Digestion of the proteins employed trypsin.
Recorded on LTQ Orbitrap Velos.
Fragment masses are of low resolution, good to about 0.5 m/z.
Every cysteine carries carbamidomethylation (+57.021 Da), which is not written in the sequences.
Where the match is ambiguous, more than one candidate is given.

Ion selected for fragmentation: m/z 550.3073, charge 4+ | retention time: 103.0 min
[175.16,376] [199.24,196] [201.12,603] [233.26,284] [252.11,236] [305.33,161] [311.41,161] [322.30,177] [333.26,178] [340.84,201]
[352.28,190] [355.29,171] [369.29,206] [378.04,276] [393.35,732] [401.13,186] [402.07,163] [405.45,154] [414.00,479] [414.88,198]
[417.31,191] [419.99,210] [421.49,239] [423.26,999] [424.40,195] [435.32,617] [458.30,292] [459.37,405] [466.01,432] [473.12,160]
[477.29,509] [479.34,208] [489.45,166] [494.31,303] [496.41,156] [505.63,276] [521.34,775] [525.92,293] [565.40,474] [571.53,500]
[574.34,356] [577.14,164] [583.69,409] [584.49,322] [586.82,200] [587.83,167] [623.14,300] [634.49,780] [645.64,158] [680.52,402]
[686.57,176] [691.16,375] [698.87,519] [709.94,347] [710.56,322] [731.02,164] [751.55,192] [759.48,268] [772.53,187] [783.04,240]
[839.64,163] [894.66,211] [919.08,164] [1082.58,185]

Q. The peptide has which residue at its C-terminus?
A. Arginine (R).

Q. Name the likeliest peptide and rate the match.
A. ARWGLAYTLLHNPALQAFR, 0.99

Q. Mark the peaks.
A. 175.16 y1+; 322.30 y2+; 352.28 y9+++; 393.35 y3+; 521.34 y4+; 583.69 y10++; 634.49 y5+; 691.16 y12++; 698.87 b12++; 709.94 y18+++; 772.53 y13++; 783.04 b14++; 839.64 b15++; 894.66 b16-H2O++

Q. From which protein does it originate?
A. Receptor for retinol uptake STRA6 (STRA6, Q0V8E7), residues 636 to 654.